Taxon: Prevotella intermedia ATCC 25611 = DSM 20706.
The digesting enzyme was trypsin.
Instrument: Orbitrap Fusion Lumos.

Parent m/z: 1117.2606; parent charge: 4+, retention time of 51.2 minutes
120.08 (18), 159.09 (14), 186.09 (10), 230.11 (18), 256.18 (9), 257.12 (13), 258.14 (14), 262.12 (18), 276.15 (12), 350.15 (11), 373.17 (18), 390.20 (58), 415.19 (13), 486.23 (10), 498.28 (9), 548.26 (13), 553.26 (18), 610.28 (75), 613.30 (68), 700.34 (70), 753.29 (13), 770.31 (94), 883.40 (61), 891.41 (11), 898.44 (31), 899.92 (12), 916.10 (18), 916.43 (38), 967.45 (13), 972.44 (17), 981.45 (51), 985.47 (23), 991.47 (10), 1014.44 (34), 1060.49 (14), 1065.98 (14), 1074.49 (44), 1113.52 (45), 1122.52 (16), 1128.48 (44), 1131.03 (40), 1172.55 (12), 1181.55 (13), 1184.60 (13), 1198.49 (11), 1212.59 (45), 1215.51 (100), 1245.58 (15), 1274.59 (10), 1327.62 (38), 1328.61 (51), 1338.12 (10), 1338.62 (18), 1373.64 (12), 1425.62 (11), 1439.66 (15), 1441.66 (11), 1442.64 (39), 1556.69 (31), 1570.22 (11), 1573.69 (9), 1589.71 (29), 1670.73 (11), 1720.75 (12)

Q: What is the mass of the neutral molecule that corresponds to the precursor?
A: 4465.013 Da, calculated as (m/z − 1.00728) × 4.

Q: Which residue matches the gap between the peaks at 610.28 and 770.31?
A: Peak-to-peak difference 160.03; matches cysteine (C) with carbamidomethylation, residue mass 160.03.

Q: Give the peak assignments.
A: y2+ = 276.15; y3+ = 390.20; y4+ = 553.26; y5+ = 610.28; y6+ = 770.31; y7+ = 883.40; y8+ = 1014.44; y9+ = 1128.48; y10+ = 1215.51; y11+ = 1328.61; y12+ = 1442.64; y13+ = 1589.71; y14+ = 1720.75; b2+ = 256.18; b5+ = 498.28; b6+ = 613.30; b7+ = 700.34; b9+ = 898.44; b10+ = 985.47; b11+ = 1113.52; b12+ = 1212.59; b13+ = 1327.62; b14+ = 1441.66; b15+ = 1556.69; b16+ = 1670.73; b17++ = 899.92; b18++ = 981.45; b19++ = 1074.49; b20++ = 1131.03; b21++ = 1181.55; b22++ = 1245.58; b24++ = 1338.12; b25++ = 1373.64; b25+++ = 916.10; y2-H2O+ = 258.14; y3-NH3+ = 373.17; y6-NH3+ = 753.29; y10-NH3+ = 1198.49; y12-NH3+ = 1425.62; b2-NH3++ = 120.08; b10-H2O+ = 967.45; b11-H2O++ = 548.26; b17-NH3++ = 891.41; b18-H2O++ = 972.44; b19-NH3++ = 1065.98; b20-NH3++ = 1122.52; b21-H2O++ = 1172.55; a12+ = 1184.60; int. AN = 186.09; int. TQ = 230.11; int. GQA = 257.12; int. FN = 262.12; int. YW = 350.15; int. TQGQ = 415.19; Imm-W = 159.09; b25+++ M+1 = 916.43; b24++ M+1 = 1338.62

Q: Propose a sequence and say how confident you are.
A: RVGANDSPTSQVDNDNKYWITQGQAMFNLSNMLC[Carbamidomethyl]GYNEK
Estimated probability: 99%
Competing matches: none

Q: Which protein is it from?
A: Cell envelope biogenesis protein OmpA (CLI71_03595, A0A2A6EGI4), residues 94 to 132.

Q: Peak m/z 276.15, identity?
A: Ion: y2+. m/z: 276.15. Corresponds to the last 2 residues (EK), charge 1+.

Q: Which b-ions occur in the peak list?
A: b2, b5, b6, b7, b9, b10, b11, b12, b13, b14, b15, b16, b17, b18, b19, b20, b21, b22, b24 and b25.